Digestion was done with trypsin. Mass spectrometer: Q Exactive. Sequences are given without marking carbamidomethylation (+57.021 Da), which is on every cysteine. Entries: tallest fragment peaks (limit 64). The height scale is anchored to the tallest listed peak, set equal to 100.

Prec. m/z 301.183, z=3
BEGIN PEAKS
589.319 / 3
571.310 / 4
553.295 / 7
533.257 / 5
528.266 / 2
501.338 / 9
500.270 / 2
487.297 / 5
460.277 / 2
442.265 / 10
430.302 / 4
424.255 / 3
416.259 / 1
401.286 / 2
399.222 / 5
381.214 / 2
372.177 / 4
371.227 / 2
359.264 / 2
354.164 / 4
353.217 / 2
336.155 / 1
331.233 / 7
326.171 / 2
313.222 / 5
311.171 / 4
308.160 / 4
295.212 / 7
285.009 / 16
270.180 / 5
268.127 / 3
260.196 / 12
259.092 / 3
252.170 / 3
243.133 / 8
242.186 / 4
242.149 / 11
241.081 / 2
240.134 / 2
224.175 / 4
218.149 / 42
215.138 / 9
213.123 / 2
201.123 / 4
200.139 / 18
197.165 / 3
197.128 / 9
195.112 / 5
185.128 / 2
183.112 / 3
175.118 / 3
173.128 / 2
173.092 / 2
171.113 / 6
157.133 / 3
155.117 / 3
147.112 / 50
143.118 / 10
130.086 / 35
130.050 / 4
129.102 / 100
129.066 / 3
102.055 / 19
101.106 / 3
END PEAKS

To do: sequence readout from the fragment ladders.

Precursor m/z = 301.183, charge = 3+, neutral mass = 900.527 Da.

y-ion series, C-terminus onward, starting at 19.018 (water plus a proton):
y1 147.112: +128.094 = K
y2 218.149: +71.037 = A
y3 331.233: +113.084 = L/I
y4 460.277: +129.044 = E
y5 589.319: +129.042 = E
Delta (MH+ - last y): 312.22 = perhaps R + R

Stepping through the b ions from the N-terminus, beginning from a proton (1.007):
b2 200.139: +199.132 = a gap, perhaps A + K
b3 313.222: +113.083 = L/I
b4 442.265: +129.043 = E
b5 571.310: +129.045 = E
From the last b ion to the whole peptide (MH+ - H2O): 312.21 = perhaps R + R

Partial sequence: (199.132 Da)LEELAK. L = Leu or Ile.

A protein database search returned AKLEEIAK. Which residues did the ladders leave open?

The gap of 199.132 is AK, calculated 199.132.
The peptide's calculated mass is 900.528 Da.

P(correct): 0.95
Fragment matches:
129.102  y1-H2O
147.112  y1
218.149  y2
130.086  y1-NH3
102.055  E immonium
200.139  b2
442.265  b4
331.233  y3
553.295  b5-H2O
295.212  b3-H2O
313.222  b3
571.310  b5
372.177  int LEE
201.123  y2-NH3
354.164  int LEE-H2O
183.112  b2-NH3
101.106  K immonium
589.319  y5
424.255  b4-H2O
500.270  int KLEE
371.227  int KLE
460.277  y4
353.217  int KLE-H2O
213.123  b4-NH3²⁺